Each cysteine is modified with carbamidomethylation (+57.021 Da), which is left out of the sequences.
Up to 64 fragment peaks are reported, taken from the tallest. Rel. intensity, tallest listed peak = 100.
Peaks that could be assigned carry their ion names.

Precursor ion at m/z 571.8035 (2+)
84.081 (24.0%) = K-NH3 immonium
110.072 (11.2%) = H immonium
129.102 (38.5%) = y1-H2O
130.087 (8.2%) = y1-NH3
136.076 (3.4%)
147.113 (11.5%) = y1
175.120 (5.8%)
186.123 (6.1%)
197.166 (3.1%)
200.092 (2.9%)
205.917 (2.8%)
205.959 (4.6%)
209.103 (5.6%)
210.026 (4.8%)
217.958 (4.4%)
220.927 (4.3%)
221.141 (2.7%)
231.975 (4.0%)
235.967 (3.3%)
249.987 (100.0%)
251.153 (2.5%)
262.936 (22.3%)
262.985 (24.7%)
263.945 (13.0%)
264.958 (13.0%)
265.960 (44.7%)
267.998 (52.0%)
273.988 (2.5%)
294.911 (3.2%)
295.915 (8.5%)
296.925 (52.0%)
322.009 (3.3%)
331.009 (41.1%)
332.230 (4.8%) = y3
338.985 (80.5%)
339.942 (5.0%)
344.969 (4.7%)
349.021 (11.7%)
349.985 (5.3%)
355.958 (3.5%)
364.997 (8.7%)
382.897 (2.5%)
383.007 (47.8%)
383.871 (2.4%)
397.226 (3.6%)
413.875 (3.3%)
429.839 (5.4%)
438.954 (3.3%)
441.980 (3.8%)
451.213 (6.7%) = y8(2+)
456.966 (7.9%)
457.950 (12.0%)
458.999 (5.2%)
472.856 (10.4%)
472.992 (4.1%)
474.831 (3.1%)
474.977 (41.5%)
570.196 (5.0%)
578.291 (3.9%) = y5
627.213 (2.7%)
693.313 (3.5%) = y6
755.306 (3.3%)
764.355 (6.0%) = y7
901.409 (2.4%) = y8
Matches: {"KIHADMDGKK": "90%"}
Mass error: +0.9 ppm; Bond coverage: 6 of 9; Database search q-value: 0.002; Source protein: PH and SEC7 domain-containing protein 3 (Psd3, Q2PFD7); Protein's organism: Mus musculus; Observed mass: 1141.592 Da; Stretches of unproven order: K1-I2, M6-D7, G8-K9

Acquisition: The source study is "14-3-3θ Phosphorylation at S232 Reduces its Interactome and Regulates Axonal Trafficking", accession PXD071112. Taxon: Mus musculus. Sample details: material: cerebral cortex; genotype: 14-3-3θ S232A knock-in; sex: male; time: 3 months of age; extract: anti-14-3-3θ immunoprecipitation. Proteolytic enzyme: trypsin. The mass spectrometer used was LTQ Orbitrap Velos, with HCD as the fragmentation method.